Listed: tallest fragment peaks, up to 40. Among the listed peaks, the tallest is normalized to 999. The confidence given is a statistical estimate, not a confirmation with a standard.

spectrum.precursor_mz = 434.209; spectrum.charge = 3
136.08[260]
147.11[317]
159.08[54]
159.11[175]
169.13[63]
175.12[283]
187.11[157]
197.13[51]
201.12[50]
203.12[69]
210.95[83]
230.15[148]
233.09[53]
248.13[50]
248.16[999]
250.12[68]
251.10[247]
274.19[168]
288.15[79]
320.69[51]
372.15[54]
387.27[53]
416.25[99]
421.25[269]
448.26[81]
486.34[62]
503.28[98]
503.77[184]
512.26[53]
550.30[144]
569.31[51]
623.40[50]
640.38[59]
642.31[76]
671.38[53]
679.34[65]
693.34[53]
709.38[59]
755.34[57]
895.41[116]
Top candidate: NYKSEEEFVR 0.99
Modifications: none | Chemical formula: C57H85N15O20 | Intensity explained: 28% | Backbone bonds with an ion: 7 of 9 | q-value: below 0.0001 | Protein: Lysine--tRNA ligase (KARS1, P37879) | Taxon: Cricetulus griseus | Order not shown by the fragments: N1-Y2, S4-E5
Assignments: 136.08 is immonium Y, 175.12 is y_1, 250.12 is a_2, 274.19 is y_2, 421.25 is y_3, 512.26 is y_8^2, 550.30 is y_4, 679.34 is y_5, 895.41 is y_7

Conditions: The sample is from Cricetulus griseus. Sample details: strain: CHO-K1 (monoclonal antibody producing); material: cells; medium: SFM-II; treatment: temperature shift to 31 °C. The peptides come from proteins digested with trypsin. The mass spectrometer used was Orbitrap Eclipse, with HCD as the fragmentation method.